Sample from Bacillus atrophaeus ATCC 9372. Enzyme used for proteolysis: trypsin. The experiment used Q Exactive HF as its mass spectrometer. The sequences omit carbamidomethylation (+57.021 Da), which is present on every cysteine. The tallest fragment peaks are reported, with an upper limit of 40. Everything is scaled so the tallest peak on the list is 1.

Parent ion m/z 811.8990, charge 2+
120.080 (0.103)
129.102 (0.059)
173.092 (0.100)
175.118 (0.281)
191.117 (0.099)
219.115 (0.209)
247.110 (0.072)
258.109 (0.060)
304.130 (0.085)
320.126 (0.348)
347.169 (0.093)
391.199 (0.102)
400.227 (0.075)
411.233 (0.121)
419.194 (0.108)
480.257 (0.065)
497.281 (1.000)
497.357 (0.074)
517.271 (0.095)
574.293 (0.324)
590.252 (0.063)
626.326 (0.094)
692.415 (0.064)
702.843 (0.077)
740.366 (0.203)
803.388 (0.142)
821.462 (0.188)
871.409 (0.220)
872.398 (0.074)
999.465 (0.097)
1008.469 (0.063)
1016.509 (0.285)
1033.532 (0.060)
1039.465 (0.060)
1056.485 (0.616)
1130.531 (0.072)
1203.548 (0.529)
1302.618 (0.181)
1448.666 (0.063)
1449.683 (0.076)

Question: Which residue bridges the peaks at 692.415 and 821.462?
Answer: A difference of 129.047 is observed; it matches glutamate (E), residue mass 129.043.

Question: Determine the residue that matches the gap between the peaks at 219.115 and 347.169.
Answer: The match is glutamine (Q): gap 128.054, residue mass 128.059.

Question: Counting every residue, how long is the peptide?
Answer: The peptide has 13 residues.

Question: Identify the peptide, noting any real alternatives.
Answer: AFQENPDETIFRR
Match probability: 0.99

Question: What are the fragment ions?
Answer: imm. F 120.080, y1 175.118, a2 191.117, b2 219.115, b3 347.169, y6(2+) 411.233, y8(2+) 517.271, y9(2+) 574.293, b5 590.252, y5 692.415, y11(2+) 702.843, p-NH3(2+) 803.388, y6 821.462, y8-NH3 1016.509, y8 1033.532, b12 1448.666
Probably mixed in: TAM[Oxidation]VFGQMNEPPGAR [z=2] - b2 173.092, b3 320.126, y4 400.227, b4 419.194, y5 497.281, y6 626.326, y7 740.366, y8 871.409, y9 999.465, y10 1056.485, y11 1203.548, y12 1302.618